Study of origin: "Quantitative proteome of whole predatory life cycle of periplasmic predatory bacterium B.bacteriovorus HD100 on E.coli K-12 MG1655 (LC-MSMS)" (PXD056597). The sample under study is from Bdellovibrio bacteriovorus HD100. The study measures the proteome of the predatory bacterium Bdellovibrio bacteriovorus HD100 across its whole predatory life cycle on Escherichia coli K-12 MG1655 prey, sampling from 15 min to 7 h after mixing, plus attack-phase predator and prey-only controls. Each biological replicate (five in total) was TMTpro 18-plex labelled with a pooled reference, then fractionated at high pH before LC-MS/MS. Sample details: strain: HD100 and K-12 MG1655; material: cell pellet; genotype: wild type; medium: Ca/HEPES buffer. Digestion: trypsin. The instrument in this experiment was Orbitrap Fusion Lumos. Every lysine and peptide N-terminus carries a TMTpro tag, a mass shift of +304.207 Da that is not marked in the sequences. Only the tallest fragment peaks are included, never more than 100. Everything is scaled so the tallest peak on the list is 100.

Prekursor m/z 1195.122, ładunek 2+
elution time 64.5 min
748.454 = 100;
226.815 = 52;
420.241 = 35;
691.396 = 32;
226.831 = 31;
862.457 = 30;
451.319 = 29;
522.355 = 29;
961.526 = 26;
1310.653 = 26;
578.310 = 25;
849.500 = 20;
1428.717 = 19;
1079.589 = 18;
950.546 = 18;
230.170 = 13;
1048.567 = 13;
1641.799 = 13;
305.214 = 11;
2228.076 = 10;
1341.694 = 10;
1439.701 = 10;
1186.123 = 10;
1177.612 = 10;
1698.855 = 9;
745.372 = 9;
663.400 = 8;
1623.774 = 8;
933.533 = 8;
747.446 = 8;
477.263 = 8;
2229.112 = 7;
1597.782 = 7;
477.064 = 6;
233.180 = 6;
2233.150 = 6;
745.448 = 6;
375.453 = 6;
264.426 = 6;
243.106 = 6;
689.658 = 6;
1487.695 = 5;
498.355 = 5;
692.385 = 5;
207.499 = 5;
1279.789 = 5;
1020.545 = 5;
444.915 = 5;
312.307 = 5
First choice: DGTIGNVSFDETTPEAK [very high, 99%]
Modifications: only the fixed ones
Matched intensity: 70%
Bonds covered: 13 of 16
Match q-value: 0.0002
Protein match: Uncharacterized protein (Bd2383, Q6MKK5)
Neutral mass: 2388.229 Da
Residues whose order the peaks leave open: G5-N6, F9-D10, P14-E15
Annotation: y1+ at 451.319; y2+ at 522.355; y4+ at 748.454; y5+ at 849.500; y6+ at 950.546; y7+ at 1079.589; y9+ at 1341.694; y10+ at 1428.717; y13+ at 1698.855; b1+ at 420.241; b2+ at 477.263; b3+ at 578.310; b4+ at 691.396; b6+ at 862.457; b7+ at 961.526; b8+ at 1048.567; b10+ at 1310.653; b11+ at 1439.701; b13+ at 1641.799; b9-H2O+ at 1177.612; b13-H2O+ at 1623.774; a4+ at 663.400; a7+ at 933.533; parent-H2O++ at 1186.123; tag ion at 305.214